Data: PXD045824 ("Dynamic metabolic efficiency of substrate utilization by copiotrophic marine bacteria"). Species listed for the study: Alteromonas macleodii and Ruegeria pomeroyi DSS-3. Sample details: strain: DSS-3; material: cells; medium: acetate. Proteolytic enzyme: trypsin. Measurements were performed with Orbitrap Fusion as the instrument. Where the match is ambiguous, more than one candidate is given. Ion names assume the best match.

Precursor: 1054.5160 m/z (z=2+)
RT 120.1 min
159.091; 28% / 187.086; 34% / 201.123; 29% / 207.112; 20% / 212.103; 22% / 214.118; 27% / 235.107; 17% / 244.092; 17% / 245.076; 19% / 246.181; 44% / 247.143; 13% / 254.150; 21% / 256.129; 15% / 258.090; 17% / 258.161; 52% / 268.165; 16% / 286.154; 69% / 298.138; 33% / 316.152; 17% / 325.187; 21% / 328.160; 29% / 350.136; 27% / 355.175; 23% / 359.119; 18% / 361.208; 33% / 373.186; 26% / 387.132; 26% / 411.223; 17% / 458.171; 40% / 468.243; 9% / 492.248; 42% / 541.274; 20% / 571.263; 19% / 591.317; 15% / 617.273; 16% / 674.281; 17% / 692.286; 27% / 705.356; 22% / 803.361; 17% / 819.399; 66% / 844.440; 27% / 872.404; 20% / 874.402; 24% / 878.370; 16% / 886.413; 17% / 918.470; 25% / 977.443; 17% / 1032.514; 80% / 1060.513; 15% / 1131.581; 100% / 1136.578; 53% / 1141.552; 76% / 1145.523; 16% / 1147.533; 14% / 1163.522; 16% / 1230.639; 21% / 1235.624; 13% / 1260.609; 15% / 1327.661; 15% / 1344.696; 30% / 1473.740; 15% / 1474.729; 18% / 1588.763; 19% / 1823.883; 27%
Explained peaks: 246.181 [y2 +VK], 361.208 [y3 +D], 492.248 [y4 +M], 591.317 [y5 +V], 705.356 [y6 +N], 819.399 [y7 +N], 918.470 [y8 +V], 1032.514 [y9 +N], 1131.581 [y10 +V], 1230.639 [y11 +V], 1344.696 [y12 +N], 1473.740 [y13 +E], 1588.763 [y14 +D], 286.154 [b2 +VW], 373.186 [b3 +S], 878.370 [b7], 977.443 [b8 +V], 1327.661 [y12-NH3], 355.175 [b3-H2O], 617.273 [b5-H2O], 258.161 [a2], 207.112 [int. SF-CO], 214.118 [int. NV], 235.107 [int. SF], 244.092 [int. EN], 245.076 [int. DE], 328.160 [int. NVN], 350.136 [int. SFD], 359.119 [int. DEN], 159.091 [immonium W]
Sequence: VWSFDENVVNVNNVMDVK, probability 90%
Theoretical neutral mass: 2107.0044 Da; Precursor mass error: +6.2 ppm; Cleavages seen: 15 of 17; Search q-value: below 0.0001; Source protein: Uncharacterized protein (SPO1220, Q5LU38); Location: 87-104; Order not shown by the fragments: V1-W2, V17-K18